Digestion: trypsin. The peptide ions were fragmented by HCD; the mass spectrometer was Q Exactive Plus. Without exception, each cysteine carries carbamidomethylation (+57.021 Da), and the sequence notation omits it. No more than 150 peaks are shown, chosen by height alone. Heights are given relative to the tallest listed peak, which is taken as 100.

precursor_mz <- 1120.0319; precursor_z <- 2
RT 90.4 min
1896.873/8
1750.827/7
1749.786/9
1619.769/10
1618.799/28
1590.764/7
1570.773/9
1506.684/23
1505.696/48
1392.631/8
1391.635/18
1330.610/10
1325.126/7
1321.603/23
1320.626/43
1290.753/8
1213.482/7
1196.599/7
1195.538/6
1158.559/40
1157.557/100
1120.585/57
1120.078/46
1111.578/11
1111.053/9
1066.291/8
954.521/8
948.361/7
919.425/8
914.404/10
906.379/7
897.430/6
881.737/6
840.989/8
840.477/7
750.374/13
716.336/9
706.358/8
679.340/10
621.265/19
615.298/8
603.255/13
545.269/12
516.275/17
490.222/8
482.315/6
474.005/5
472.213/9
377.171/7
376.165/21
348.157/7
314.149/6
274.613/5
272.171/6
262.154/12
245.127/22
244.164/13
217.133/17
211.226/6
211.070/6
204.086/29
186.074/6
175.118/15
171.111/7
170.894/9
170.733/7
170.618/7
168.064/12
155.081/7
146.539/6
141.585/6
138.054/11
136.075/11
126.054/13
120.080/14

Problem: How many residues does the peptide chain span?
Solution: 20 residues in total.

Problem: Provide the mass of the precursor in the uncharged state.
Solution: The m/z less the proton mass (1.00728), all multiplied by 2, is 2238.049 Da.

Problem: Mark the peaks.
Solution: 1157.557 [y10] | 1505.696 [y13] | 1320.626 [y11] | 1158.559 [y10 iso1] | 1618.799 [y14] | 245.127 [int. PF] | 376.165 [int. PFM] | 621.265 [b6] | 1391.635 [y12] | 217.133 [int. PF-CO] | 516.275 [y5] | 120.080 [imm(F)] | 750.374 [y7] | 603.255 [b6-H2O] | 244.164 [y2] | 136.075 [imm(Y)] | 679.340 [y6] | 716.336 [b7-H2O] | 1749.786 [y15] | 472.213 [b5-H2O] | 490.222 [b5] | 919.425 [b9] | 1392.631 [y12 iso1] | 1896.873 [y16] | 377.171 [int. PFM iso1] | 897.430 [y8]

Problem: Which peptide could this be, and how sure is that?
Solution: TGSPFMINAYPYFAYTGNPK
Chance of being right: 99%

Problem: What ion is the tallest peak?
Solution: Ion: y10. m/z: 1157.557. Corresponds to the last 10 residues (PYFAYTGNPK), charge 1+.